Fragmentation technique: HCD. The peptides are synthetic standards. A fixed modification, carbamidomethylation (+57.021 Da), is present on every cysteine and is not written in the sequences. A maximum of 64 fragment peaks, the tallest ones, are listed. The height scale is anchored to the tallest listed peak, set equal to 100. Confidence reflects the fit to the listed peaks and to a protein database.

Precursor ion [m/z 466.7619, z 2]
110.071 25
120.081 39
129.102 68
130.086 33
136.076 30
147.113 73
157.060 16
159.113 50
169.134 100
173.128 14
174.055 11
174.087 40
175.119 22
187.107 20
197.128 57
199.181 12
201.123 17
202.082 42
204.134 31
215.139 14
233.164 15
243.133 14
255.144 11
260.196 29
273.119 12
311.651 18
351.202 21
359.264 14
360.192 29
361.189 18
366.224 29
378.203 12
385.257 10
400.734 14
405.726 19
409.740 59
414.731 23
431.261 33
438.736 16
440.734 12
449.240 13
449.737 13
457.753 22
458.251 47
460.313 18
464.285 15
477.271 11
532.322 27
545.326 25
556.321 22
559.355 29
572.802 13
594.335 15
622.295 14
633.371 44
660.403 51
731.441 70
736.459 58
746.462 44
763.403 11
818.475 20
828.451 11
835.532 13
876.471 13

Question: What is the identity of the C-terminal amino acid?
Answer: Lysine, K.

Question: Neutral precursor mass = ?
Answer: It comes to 931.509 Da, via (m/z − 1.00728) × 2.

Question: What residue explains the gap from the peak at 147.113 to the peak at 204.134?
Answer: The observed gap, 57.021, agrees with the residue mass of glycine (G), 57.021.

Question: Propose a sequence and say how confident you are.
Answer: NSATKNLGK, 99%

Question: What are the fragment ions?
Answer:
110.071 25 ?
120.081 39 ?
129.102 68 y1-H2O
130.086 33 y1-NH3
136.076 30 ?
147.113 73 y1
157.060 16 ?
159.113 50 ?
169.134 100 ?
173.128 14 ?
174.055 11 ?
174.087 40 a2
175.119 22 ?
187.107 20 y2-NH3
197.128 57 ?
199.181 12 ?
201.123 17 ?
202.082 42 b2
204.134 31 y2
215.139 14 ?
233.164 15 ?
243.133 14 ?
255.144 11 ?
260.196 29 ?
273.119 12 b3
311.651 18 ?
351.202 21 ?
359.264 14 ?
360.192 29 ?
361.189 18 ?
366.224 29 y7++
378.203 12 ?
385.257 10 ?
400.734 14 y8-H2O++
405.726 19 ?
409.740 59 y8++
414.731 23 ?
431.261 33 y4
438.736 16 ?
440.734 12 ?
449.240 13 ?
449.737 13 ?
457.753 22 precursor-H2O++
458.251 47 precursor-NH3++
460.313 18 ?
464.285 15 ?
477.271 11 ?
532.322 27 ?
545.326 25 ?
556.321 22 ?
559.355 29 y5
572.802 13 ?
594.335 15 ?
622.295 14 ?
633.371 44 ?
660.403 51 y6
731.441 70 y7
736.459 58 ?
746.462 44 ?
763.403 11 ?
818.475 20 y8
828.451 11 ?
835.532 13 ?
876.471 13 ?

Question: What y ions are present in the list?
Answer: y1, y2, y4, y5, y6, y7 and y8.

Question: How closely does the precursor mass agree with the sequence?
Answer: A theoretical m/z of 466.7616 puts the error at +0.6 ppm.

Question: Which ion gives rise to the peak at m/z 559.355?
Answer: At m/z 559.355 the ion is y5, which denotes the last 5 residues (KNLGK), charge 1+.

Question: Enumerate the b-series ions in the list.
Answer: b2 and b3.